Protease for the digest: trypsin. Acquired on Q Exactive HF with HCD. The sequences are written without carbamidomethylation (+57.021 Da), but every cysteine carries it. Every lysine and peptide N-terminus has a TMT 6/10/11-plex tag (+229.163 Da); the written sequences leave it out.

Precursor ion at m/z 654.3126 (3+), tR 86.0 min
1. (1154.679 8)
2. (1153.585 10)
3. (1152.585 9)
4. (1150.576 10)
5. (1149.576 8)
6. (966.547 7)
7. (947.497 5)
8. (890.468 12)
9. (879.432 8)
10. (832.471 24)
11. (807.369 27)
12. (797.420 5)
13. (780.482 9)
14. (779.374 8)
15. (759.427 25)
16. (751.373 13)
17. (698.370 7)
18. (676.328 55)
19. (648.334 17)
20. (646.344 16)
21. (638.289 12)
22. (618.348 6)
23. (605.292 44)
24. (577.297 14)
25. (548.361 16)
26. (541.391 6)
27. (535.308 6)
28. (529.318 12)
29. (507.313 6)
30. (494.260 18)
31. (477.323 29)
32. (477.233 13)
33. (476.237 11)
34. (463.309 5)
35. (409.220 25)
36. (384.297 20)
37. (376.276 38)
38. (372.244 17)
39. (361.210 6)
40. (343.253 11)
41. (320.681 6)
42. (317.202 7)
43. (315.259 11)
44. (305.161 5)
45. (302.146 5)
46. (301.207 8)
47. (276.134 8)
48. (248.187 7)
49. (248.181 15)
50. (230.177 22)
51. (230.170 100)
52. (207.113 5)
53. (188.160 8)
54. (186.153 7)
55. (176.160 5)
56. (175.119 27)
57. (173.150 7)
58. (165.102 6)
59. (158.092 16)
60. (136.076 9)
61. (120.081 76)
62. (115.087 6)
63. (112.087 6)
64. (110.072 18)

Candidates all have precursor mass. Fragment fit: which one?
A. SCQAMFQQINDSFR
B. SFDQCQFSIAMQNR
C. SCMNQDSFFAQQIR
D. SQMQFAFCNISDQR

A (SCQAMFQQINDSFR).

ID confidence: 0.99
Assigned peaks: 175.119 = y1 +R, 409.220 = y3 +SF, 638.289 = y5 +ND, 751.373 = y6 +I, 879.432 = y7 +Q, 317.202 = b1 +S, 477.233 = b2 +C, 605.292 = b3 +Q, 676.328 = b4 +A, 807.369 = b5 +M, 158.092 = y1-NH3, 305.161 = y2-NH3, 577.297 = a3, 648.334 = a4, 779.374 = a5, 112.087 = immonium R-NH3, 120.081 = immonium F, 230.170 = cleaved tag